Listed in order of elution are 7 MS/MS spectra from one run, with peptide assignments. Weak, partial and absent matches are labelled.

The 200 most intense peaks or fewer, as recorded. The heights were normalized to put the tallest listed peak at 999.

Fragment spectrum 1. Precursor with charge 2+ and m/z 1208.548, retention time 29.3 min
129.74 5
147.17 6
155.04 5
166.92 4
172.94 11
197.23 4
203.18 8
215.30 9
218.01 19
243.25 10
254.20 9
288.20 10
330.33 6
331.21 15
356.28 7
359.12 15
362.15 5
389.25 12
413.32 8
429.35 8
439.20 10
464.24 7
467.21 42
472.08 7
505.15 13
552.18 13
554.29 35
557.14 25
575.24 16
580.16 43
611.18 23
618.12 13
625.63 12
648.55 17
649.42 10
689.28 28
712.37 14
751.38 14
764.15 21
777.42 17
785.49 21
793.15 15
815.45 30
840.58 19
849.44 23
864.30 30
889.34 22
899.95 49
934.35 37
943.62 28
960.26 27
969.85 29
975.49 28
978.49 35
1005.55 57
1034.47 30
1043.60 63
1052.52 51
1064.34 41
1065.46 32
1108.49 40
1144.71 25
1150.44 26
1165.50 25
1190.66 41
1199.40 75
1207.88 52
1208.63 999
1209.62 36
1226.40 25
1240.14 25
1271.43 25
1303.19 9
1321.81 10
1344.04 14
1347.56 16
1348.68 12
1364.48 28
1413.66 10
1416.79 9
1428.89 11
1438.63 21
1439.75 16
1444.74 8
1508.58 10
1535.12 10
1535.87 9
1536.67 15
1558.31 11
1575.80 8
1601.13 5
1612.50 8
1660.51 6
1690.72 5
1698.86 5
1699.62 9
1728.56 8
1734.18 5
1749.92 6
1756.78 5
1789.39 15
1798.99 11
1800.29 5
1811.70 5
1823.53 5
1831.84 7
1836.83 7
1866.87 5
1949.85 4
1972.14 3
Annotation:
147.17,y1
172.94,a2
218.01,y2
330.33,b3
331.21,y3
439.20,a4
467.21,b4
552.18,a5
580.16,b5
618.12,y6
689.28,y7
864.30,b16(2+)
889.34,y9
899.95,b17(2+)
943.62,b18(2+)
960.26,b9-H2O
975.49,y19(2+)
978.49,b9
1052.52,y10
1108.49,y21(2+)
1150.44,b11
1199.40,precursor-H2O(2+)
1364.48,b13
1438.63,y14
1439.75,y14 isotope
1575.80,y15
1749.92,y17
1836.83,y18
1949.85,y19
Top candidate: AEEHISSSHGDVDYAQ[+0.9840]ASAELAK (confident)

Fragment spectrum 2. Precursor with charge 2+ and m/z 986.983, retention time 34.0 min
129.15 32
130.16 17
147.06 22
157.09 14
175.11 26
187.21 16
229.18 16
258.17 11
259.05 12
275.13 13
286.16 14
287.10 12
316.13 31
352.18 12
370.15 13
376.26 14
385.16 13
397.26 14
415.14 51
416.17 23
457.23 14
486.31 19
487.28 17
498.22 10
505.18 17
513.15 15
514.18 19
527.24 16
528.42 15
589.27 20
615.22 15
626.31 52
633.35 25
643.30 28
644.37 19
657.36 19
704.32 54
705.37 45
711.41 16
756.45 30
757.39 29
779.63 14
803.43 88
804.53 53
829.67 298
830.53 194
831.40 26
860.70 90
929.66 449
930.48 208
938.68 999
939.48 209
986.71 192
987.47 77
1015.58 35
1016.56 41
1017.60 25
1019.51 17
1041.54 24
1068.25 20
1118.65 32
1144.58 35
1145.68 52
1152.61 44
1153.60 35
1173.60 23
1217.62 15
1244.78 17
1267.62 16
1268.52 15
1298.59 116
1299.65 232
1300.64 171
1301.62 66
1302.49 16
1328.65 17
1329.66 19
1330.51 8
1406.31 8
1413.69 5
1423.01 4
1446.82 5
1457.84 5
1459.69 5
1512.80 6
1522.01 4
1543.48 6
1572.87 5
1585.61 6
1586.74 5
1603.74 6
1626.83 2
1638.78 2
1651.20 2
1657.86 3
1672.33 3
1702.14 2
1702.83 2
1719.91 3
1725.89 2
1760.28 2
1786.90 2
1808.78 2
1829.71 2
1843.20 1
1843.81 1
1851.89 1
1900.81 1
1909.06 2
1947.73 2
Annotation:
129.15,y1-H2O
147.06,y1
415.14,y4-H2O
626.31,y6-H2O
803.43,a9
1016.56,b11
1017.60,b11 isotope
1145.68,b12
Top candidate: EGAQATGQ[+0.9840]SQGEALPNTKGK (unlikely); else EGAQATGQSQ[+0.9840]GEALPNTKGK (unlikely); else EGAQ[+0.9840]ATGQSQGEALPNTKGK (unlikely); else EGAQATGQSQGEALPN[+0.9840]TKGK (unlikely)

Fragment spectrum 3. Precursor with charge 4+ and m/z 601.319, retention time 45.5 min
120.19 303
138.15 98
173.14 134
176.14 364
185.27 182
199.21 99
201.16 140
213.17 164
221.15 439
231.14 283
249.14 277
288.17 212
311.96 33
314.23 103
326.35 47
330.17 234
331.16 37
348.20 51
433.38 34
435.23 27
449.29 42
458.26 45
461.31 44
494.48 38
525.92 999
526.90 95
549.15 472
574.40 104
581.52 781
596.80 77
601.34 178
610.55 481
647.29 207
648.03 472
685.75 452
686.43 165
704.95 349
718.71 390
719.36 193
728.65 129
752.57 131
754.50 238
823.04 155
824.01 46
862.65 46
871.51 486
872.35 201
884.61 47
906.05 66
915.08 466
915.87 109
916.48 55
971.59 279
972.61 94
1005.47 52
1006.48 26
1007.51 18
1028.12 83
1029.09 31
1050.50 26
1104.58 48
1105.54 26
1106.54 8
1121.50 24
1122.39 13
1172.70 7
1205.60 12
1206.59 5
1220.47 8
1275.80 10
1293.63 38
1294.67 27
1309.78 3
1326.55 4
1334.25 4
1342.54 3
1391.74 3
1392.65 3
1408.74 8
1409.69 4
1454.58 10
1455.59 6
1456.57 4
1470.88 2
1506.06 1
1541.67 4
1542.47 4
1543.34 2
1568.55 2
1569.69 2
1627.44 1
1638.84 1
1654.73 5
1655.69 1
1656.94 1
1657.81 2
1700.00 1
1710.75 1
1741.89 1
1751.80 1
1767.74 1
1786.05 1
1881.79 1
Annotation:
120.19,imm(F)
221.15,a2
231.14,b2-H2O or b4(2+)
249.14,b2
288.17,y2
330.17,b3-H2O
348.20,b3
433.38,a4
461.31,b4
525.92,y8(2+)
549.15,y13(3+)
574.40,b5
581.52,y14(3+)
596.80,precursor-H2O(4+)
610.55,y15(3+) or b11-H2O(2+)
647.29,y10(2+)
685.75,y17(3+)
704.95,y11(2+)
718.71,y18(3+)
752.57,y19(3+)
754.50,y12(2+)
823.04,y13(2+)
862.65,y14-H2O(2+)
871.51,y14(2+)
906.05,y15-H2O(2+)
915.08,y15(2+)
971.59,y16(2+)
1028.12,y17(2+)
1050.50,y8
1293.63,y10
1294.67,y10 isotope
1741.89,y14
Top candidate: FTVLISPHVN[+0.9840]KDARDQYEIR (likely); else FTVLISPHVNKDARDQ[+0.9840]YEIR (unlikely)
These differ only in where the modification sits.

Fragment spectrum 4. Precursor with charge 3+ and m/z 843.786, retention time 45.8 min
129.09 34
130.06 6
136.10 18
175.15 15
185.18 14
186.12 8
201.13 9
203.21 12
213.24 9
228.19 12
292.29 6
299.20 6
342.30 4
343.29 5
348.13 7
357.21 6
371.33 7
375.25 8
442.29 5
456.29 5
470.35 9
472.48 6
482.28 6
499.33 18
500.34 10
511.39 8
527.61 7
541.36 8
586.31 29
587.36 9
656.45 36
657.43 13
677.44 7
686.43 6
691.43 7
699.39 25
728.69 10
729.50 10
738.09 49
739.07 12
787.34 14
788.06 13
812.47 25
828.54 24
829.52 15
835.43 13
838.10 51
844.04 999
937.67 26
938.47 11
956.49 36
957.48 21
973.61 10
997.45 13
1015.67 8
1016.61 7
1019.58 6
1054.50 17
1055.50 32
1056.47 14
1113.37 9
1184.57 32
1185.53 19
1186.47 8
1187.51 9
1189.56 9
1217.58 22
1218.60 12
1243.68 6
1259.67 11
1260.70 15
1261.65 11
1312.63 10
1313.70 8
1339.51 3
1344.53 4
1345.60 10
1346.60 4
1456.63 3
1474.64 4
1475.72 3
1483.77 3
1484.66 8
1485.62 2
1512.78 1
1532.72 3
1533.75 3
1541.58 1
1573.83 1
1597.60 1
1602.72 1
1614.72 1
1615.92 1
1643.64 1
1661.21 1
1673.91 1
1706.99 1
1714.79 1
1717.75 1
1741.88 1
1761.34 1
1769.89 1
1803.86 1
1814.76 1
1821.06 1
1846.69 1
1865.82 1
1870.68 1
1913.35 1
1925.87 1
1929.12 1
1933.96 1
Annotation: none
Top candidate: none found

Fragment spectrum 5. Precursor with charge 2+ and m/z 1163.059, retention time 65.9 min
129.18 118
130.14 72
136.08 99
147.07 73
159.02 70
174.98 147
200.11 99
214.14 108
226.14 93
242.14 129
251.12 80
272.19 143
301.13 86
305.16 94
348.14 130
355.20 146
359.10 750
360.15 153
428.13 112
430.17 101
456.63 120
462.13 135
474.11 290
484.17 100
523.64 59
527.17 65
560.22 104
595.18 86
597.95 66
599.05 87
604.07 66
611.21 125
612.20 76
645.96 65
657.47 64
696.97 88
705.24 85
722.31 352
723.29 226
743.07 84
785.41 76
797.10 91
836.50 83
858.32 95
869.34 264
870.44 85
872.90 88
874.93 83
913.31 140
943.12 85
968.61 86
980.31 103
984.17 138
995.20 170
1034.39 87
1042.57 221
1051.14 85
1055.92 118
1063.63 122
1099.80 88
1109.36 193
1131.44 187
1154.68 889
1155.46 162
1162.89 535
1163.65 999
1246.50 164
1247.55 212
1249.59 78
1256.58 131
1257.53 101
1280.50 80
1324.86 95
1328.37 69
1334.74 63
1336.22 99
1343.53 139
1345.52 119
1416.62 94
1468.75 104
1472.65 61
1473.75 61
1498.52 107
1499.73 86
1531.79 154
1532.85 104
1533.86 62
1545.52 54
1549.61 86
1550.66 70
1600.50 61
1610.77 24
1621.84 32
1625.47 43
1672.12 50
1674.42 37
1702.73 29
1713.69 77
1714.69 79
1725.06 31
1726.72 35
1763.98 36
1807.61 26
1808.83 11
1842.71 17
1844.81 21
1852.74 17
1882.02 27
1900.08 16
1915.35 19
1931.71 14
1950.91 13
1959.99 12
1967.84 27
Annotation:
174.98,y1
214.14,a2
242.14,b2
272.19,y2
355.20,b3
359.10,y3
360.15,y3 isotope
474.11,y4
595.18,b5-NH3
611.21,y5
722.31,y6-H2O
797.10,y7
836.50,b7-NH3
995.20,y9
1034.39,y10-H2O
1042.57,y19(2+)
1109.36,y11
1256.58,y12 or b11-NH3
1343.53,y13
1472.65,y14
1473.75,y14 isotope
1600.50,y15
1713.69,y16
1842.71,y17
Top candidate: QLLQELQESFGGPTGEHN[+0.9840]SPR (confident)

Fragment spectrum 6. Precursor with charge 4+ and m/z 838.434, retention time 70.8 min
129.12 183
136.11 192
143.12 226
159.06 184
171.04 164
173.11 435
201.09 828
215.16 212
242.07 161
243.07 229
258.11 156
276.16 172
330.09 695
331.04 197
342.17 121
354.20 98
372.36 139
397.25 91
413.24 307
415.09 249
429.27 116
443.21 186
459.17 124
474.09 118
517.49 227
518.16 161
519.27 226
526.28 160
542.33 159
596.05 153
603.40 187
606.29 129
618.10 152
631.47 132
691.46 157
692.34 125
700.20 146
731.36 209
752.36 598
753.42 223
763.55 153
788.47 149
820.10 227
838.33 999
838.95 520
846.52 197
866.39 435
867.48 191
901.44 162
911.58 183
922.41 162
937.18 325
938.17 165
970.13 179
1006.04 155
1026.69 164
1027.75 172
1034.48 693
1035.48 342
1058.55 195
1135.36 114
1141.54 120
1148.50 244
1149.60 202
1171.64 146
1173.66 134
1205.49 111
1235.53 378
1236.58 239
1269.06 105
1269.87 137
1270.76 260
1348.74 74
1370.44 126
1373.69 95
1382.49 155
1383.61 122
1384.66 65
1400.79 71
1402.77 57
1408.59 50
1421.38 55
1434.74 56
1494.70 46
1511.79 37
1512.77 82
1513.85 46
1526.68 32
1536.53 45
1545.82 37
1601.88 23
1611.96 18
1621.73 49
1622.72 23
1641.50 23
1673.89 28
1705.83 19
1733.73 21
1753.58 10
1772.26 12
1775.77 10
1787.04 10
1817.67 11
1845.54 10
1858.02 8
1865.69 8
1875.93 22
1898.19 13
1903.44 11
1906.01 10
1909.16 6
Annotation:
129.12,y1-H2O
136.11,imm(Y)
173.11,a2
201.09,b2
258.11,y2-H2O
276.16,y2
330.09,b3
413.24,y3
443.21,b4
526.28,y4
542.33,b5
606.29,b11(2+)
700.20,b7
752.36,y6
753.42,y6 isotope
820.10,y14(2+)
846.52,y21(3+)
866.39,y7
867.48,y7 isotope
937.18,y24(3+)
1034.48,y9
1035.48,y9 isotope
1058.55,b18(2+)
1148.50,y10
1149.60,y10 isotope
1235.53,y11
1236.58,y11 isotope
1269.06,y21(2+)
1348.74,b24(2+)
1373.69,b12
1382.49,y12
1383.61,y12 isotope
1511.79,y26(2+)
1621.73,y14-NH3
1622.72,y14-NH3 isotope
1733.73,y15-H2O
Top candidate: AEEIVASNPEK[+42.0470]YLLLQQFSNPANPEIHEK (likely)

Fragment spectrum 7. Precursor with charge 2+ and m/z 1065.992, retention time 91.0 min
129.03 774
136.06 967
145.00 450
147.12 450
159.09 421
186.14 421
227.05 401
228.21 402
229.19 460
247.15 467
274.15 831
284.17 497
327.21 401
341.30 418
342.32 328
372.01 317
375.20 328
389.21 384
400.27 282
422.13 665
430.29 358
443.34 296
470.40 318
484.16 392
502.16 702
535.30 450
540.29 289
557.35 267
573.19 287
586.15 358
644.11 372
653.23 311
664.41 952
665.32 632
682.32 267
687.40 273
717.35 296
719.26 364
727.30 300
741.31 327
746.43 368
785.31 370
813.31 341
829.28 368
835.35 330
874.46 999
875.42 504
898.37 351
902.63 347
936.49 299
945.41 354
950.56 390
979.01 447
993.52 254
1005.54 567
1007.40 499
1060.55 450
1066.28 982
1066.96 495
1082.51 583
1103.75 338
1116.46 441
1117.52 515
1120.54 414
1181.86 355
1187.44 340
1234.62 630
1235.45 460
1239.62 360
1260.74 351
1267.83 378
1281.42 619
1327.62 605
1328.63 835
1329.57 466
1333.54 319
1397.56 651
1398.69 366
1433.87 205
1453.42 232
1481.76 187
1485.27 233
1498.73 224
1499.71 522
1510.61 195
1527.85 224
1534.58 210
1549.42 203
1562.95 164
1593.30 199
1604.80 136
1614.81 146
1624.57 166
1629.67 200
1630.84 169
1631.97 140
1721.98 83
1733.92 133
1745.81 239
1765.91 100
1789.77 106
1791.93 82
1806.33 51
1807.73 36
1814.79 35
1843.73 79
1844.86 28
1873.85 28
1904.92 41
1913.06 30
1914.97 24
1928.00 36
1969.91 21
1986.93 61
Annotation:
136.06,imm(Y)
145.00,b2
147.12,y1
274.15,b3
422.13,y3
484.16,b5-H2O
502.16,b5
535.30,y4
664.41,y5
874.46,y7
875.42,y7 isotope
1005.54,y8
1120.54,y9
1234.62,y10
1235.45,y10 isotope
1397.56,y11
1398.69,y11 isotope
1481.76,y12-NH3
1498.73,y12
1629.67,y13
1630.84,y13 isotope
1969.91,y16-NH3
1986.93,y16
Top candidate: SGEIDMTYNN[+0.9840]MPIELFQK (probable); else SGEIDMTYN[+0.9840]NMPIELFQK (unlikely)
These differ only in where the modification sits.

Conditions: Digested with trypsin. Spectra were recorded on Orbitrap Fusion using HCD fragmentation. Low-resolution MS/MS; allow 0.5 m/z on fragment masses.